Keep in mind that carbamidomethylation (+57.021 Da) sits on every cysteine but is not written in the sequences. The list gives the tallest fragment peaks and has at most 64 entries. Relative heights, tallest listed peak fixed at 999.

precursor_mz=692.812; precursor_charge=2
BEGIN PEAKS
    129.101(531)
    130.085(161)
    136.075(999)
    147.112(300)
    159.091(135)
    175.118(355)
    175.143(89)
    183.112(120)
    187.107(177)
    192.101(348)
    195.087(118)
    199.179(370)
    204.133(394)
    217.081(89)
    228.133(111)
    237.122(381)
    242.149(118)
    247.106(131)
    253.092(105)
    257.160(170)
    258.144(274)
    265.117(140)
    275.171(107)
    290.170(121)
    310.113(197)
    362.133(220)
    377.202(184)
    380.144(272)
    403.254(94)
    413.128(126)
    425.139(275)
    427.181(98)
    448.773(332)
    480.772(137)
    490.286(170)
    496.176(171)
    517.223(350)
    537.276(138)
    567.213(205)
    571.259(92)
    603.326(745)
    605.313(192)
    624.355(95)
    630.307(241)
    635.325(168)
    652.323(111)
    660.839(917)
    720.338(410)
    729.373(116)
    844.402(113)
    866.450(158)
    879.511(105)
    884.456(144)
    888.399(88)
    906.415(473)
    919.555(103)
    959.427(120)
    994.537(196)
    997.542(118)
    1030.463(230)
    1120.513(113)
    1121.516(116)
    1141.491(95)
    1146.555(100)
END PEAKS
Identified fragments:
136.075,imm(Y)
129.101,y1-H2O
906.415,y7
720.338,y6
237.122,a2
147.112,y1
258.144,y2-H2O
380.144,b3
362.133,b3-H2O
605.313,y5
377.202,y3
490.286,y4
130.085,y1-NH3
265.117,b2
159.091,imm(W)
247.106,b2-H2O
1121.516,y9 13C
1120.513,y9
888.399,y7-H2O
Possible peptides: {"YTDVWN(deam)DLTEK": 0.99}
PTMs: deamidation on N6
Formula: C62H89N13O23
Calculated monoisotopic mass: 1383.6194 Da
Share of listed intensity explained: 37%
Bond coverage: 8 of 10
From protein: Isoleucine--tRNA ligase (ileS, A5FM29)
Position in protein: 129-139
Stretches of unproven order: Y1-T2, T9-E10

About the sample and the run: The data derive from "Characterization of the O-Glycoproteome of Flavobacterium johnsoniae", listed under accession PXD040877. The sample is from Flavobacterium johnsoniae UW101. Recorded for this sample: strain: UW101; material: soluble fraction; extract: SDS-PAGE gel bands, trypsin digest. Peptides were produced with trypsin as the protease. Data acquired on Orbitrap Fusion Lumos.